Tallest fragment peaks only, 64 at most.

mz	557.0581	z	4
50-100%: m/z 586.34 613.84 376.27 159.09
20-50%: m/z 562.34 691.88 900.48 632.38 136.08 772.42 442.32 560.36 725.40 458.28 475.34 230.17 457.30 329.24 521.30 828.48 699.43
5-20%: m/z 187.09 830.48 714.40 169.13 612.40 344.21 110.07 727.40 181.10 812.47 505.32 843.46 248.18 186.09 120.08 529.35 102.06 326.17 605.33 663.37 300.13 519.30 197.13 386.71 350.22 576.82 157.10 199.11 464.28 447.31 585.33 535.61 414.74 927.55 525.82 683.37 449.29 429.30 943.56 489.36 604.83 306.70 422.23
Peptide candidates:
1. (tmt)-NLEWAGVGQNVESHVK(tmt) | very high
Modifications: a TMT 6/10/11-plex tag on the N-terminus and a TMT 6/10/11-plex tag on K16
Formula: C93[13C]8H159N25[15N]2O29
Precursor mass error: +1.2 ppm
Matched intensity: 61%
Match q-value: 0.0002
Measured neutral mass: 2224.203 Da
Order not shown by the fragments: none
Explained peaks:
  376.27 y1+
  475.34 y2+
  612.40 y3+
  306.70 y3++
  699.43 y4+
  350.22 y4++
  828.48 y5+
  414.74 y5++
  927.55 y6+
  464.28 y6++
  521.30 y7++
  585.33 y8++
  613.84 y9++
  663.37 y10++
  691.88 y11++
  727.40 y12++
  344.21 b1+
  457.30 b2+
  586.34 b3+
  772.42 b4+
  843.46 b5+
  900.48 b6+
  576.82 y8-NH3++
  604.83 y9-H2O++
  605.33 y9-NH3++
  683.37 y11-NH3++
  429.30 a2+
  157.10 internal GV
  186.09 internal GQ
  300.13 internal GQN
  102.06 imm E
  110.07 imm H
  159.09 imm W
  230.17 tag ion

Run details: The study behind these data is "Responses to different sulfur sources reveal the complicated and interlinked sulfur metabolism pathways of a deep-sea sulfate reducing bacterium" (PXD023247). Sample origin: Oceanidesulfovibrio marinus. Experimental condition: run type: fraction series; strain: CS1; material: cells. enzyme=trypsin. Acquisition details: instrument Q Exactive Plus, fragmentation HCD.